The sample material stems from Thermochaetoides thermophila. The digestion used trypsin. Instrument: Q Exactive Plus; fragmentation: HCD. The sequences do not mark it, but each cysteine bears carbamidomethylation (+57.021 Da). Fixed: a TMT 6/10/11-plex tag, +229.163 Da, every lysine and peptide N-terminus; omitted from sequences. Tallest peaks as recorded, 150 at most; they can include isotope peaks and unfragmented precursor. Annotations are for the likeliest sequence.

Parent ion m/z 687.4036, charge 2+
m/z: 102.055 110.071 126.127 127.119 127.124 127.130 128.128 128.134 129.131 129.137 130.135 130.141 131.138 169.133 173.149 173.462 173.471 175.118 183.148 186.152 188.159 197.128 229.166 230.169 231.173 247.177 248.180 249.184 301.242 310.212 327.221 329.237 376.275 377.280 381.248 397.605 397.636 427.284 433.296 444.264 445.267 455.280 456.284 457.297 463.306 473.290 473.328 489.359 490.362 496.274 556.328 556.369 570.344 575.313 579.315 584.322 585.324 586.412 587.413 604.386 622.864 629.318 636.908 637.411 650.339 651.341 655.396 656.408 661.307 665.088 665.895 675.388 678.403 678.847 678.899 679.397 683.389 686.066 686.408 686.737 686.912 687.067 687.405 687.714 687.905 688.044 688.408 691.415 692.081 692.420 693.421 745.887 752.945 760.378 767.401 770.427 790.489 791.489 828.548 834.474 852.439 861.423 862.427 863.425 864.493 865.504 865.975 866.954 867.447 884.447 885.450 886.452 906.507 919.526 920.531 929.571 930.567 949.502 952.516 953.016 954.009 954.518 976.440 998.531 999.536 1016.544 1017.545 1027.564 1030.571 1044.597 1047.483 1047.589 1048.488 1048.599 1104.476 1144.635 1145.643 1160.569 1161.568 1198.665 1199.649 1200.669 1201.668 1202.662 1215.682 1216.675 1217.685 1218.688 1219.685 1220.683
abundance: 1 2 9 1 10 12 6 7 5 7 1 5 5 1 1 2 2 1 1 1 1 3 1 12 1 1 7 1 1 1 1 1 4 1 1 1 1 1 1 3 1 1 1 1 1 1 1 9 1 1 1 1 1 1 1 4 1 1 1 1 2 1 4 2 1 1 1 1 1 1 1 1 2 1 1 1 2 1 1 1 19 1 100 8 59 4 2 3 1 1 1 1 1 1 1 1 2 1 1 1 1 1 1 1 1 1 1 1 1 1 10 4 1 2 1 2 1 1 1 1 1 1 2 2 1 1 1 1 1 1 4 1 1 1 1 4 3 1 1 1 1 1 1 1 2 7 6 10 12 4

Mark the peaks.
  102.055 immonium E
  126.127 reporter ion
  127.119 reporter ion
  127.124 reporter ion
  127.130 reporter ion
  128.128 reporter ion
  128.134 reporter ion
  129.131 reporter ion
  129.137 reporter ion
  130.135 reporter ion
  130.141 reporter ion
  131.138 reporter ion
  230.169 intact tag
  231.173 intact tag iso1
  327.221 b(1)
  376.275 y(1)
  377.280 y(1) iso1
  427.284 a(2)
  455.280 b(2)
  456.284 b(2) iso1
  489.359 y(2)
  490.362 y(2) iso1
  556.328 a(3)
  584.322 b(3)
  585.324 b(3) iso1
  604.386 y(3)
  655.396 a(4)
  678.403 parent-H2O++
  678.899 parent-H2O++ iso1
  679.397 parent-H2O++ iso2
  683.389 b(4)
  687.405 parent++
  687.905 parent++ iso1
  688.408 parent++ iso2
  691.415 y(4)
  692.420 y(4) iso1
  693.421 y(4) iso2
  770.427 b(5)
  790.489 y(5)
  791.489 y(5) iso1
  885.450 b(6)
  886.452 b(6) iso1
  919.526 y(6)
  920.531 y(6) iso1
  998.531 b(7)
  999.536 b(7) iso1
  1047.589 y(7)
  1048.599 y(7) iso1

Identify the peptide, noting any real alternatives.
PQEVSDIK [very high, 99%]